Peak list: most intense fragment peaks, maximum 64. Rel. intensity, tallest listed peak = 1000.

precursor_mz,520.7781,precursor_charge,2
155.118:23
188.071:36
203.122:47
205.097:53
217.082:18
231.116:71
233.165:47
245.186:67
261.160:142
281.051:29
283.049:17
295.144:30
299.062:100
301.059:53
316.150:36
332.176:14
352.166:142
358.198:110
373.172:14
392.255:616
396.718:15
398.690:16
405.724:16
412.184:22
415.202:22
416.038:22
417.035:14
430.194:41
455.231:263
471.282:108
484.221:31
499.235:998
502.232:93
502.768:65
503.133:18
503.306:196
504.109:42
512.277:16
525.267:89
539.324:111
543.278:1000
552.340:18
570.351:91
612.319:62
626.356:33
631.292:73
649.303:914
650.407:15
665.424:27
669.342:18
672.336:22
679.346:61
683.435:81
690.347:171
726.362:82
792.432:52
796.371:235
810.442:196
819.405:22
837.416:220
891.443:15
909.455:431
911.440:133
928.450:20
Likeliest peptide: VMPSSFFLL
Est. probability: 99%
Modified residues: none; Elemental formula: C51H77N9O12S; Theoretical neutral mass: 1039.5412 Da; Source protein: TIP41-like protein (TIPRL, O75663); Residues whose order the peaks leave open: V1-M2, P3-S4
Ion assignments: 245.186 y2, 392.255 y3, 539.324 y4, 626.356 y5, 810.442 y7, 231.116 b2, 415.202 b4, 502.232 b5, 649.303 b6, 796.371 b7, 909.455 b8, 792.432 y7-H2O, 484.221 b5-H2O, 631.292 b6-H2O, 891.443 b8-H2O, 203.122 a2, 679.346 int. PSSFFL
Probable second peptide in the scan: SEVGGLFFW (2+, m/z 521.26): 205.097 y1, 217.082 b2, 316.150 b3, 352.166 y2, 373.172 b4, 430.194 b5, 499.235 y3, 543.278 b6, 612.319 y4, 669.342 y5, 690.347 b7, 726.362 y6, 837.416 b8

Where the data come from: Origin (species): Homo sapiens. Sample details: material: CD34-enriched hematopoietic progenitor cells from mobilized blood; clinical group: benign (no hematological malignancy); extract: HLA class I peptides (W6/32 immunoaffinity); method: nano-LC-MS/MS, Orbitrap Fusion Lumos, CID, positive. The peptides were analyzed without enzymatic digestion. Fragmented by CID.